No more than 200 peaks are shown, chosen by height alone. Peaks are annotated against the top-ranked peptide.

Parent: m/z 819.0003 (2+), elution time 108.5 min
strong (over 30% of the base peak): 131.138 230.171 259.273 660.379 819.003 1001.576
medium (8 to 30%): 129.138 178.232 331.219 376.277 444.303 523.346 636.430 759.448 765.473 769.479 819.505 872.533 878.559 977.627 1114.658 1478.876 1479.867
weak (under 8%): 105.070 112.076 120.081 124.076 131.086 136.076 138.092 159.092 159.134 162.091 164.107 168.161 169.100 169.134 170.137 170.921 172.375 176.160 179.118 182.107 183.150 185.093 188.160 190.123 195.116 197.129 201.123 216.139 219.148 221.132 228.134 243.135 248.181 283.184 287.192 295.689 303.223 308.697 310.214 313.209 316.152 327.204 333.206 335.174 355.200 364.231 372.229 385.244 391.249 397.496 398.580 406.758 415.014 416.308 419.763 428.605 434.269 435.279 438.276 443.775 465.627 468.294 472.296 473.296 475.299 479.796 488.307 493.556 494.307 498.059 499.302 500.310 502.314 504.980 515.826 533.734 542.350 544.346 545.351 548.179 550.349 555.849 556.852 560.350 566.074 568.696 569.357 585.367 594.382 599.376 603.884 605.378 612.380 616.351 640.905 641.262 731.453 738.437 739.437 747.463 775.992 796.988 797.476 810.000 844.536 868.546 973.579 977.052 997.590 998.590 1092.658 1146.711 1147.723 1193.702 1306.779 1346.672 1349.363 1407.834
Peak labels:
reporter	131.138
b4	660.379
prec^2	819.003
intact tag	230.171
b7	1001.576
reporter	129.138
b5	759.448
y1	376.277
y2	523.346
b1	331.219
b6	872.533
y3	636.430
prec^2 M+1	819.505
y4	765.473
b8	1114.658
b2	444.303
y5	878.559
y6	977.627
y9	1306.779
a1	303.223
y8	1193.702
imm F	120.081
y7	1092.658
b3	545.351
a5	731.453
a2	416.308
a6	844.536
prec-H2O^2	810.000
a7	973.579
y4-H2O	747.463
int. TDV	316.152
int. IE	243.135
ID: (+229.16)-TITDVIELFK(+229.16)
ID confidence: confident
Alternatives: -
Modified residues: a TMT 6/10/11-plex tag on the N-terminus and a TMT 6/10/11-plex tag on K10
Monoisotopic mass: 1635.9853 Da
Share of listed intensity explained: 58%
Bond coverage: 9 of 9
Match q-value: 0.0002
Organism: Bacillus subtilis
Residues the ladder does not order: none

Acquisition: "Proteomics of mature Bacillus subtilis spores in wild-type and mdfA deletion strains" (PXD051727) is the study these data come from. Sample: Bacillus subtilis PY79. The sample: strain: PY79; material: mature spores; extract: high pH reversed-phase peptide fraction; fraction: 7. Proteins were digested with trypsin. Acquisition instrument: Orbitrap Fusion.